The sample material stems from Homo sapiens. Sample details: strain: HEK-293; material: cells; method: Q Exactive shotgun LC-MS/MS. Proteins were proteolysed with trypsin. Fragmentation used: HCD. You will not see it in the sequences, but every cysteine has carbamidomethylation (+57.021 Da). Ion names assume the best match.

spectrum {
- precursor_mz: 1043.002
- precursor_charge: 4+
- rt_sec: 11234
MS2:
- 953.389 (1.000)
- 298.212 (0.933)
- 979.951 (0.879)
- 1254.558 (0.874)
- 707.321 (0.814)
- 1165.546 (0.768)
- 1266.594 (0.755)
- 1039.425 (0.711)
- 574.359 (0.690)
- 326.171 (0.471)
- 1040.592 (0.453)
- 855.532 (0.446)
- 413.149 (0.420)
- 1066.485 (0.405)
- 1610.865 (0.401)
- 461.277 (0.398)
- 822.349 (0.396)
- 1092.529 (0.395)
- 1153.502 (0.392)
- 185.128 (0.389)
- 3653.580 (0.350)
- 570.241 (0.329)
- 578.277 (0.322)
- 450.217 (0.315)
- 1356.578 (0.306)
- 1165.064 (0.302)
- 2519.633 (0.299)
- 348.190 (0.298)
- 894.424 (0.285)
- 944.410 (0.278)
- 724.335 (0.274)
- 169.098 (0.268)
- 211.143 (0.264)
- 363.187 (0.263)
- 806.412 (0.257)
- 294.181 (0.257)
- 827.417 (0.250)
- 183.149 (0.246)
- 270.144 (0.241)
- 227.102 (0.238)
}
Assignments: internal-AP = 169.098 | internal-LP-CO = 183.149 | b2 = 185.128 | internal-LP = 211.143 | internal-PE = 227.102 | b3 = 298.212 | internal-PEV = 326.171 | y3 = 363.187 | y4 = 450.217 | b4 = 461.277 | internal-PEVED = 570.241 | b5 = 574.359 | y6 = 578.277 | y7 = 707.321 | y8 = 822.349 | b8 = 855.532 | y9 = 953.389 | y19++ = 979.951 | y11 = 1153.502 | y12 = 1254.558
Peptide call: ALLYLPIAPEVEDPEENPYGPPPDAVQTSLMDEGASSEK, 90%
PTMs: none; Matched intensity: 56%; Cleavages seen: 14 of 38; Protein: Retinoblastoma-binding protein 5 (RBBP5, Q15291); Taxon: Homo sapiens; Precursor neutral mass: 4167.979 Da